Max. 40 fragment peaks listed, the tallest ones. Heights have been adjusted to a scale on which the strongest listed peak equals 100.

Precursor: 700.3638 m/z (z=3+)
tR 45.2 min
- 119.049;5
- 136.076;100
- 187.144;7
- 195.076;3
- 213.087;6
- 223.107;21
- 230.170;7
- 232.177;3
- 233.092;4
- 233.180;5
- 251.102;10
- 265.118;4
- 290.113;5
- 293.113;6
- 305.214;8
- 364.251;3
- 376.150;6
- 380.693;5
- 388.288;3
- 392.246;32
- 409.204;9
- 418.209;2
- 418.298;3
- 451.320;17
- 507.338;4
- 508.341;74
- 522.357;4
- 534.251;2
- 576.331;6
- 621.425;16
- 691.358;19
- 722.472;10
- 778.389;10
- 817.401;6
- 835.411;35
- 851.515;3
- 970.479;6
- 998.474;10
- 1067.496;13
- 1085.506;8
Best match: [TMTpro]-SPSDSGYSYETIGK[TMTpro] (99%)
Modifications: a TMTpro tag on the N-terminus and a TMTpro tag on K14 | Chemical formula: C80[13C]14H145N17[15N]4O32 | Precursor mass error: -0.9 ppm | Intensity explained: 84% | Organism: Homo sapiens | Precursor neutral mass: 2098.070 Da
Ion assignments:
- 119.049;5 unknown
- 136.076;100 imm. Y
- 187.144;7 unknown
- 195.076;3 unknown
- 213.087;6 unknown
- 223.107;21 int(YS-CO)
- 230.170;7 unknown
- 232.177;3 unknown
- 233.092;4 int(YS-H2O)
- 233.180;5 unknown
- 251.102;10 int(YS)
- 265.118;4 int(YE-CO)
- 290.113;5 unknown
- 293.113;6 int(YE)
- 305.214;8 whole tag
- 364.251;3 a1
- 376.150;6 unknown
- 380.693;5 unknown
- 388.288;3 unknown
- 392.246;32 b1
- 409.204;9 unknown
- 418.209;2 unknown
- 418.298;3 unknown
- 451.320;17 y1
- 507.338;4 unknown
- 508.341;74 y2
- 522.357;4 unknown
- 534.251;2 unknown
- 576.331;6 b3
- 621.425;16 y3
- 691.358;19 b4
- 722.472;10 y4
- 778.389;10 b5
- 817.401;6 b6-H2O
- 835.411;35 b6
- 851.515;3 y5
- 970.479;6 a7
- 998.474;10 b7
- 1067.496;13 b8-H2O
- 1085.506;8 b8

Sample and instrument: Species of origin: Homo sapiens. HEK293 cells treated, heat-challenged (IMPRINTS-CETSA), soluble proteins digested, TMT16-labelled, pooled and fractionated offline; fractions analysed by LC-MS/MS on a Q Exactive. The protein sample was treated with trypsin for digestion. Setup: Q Exactive, HCD.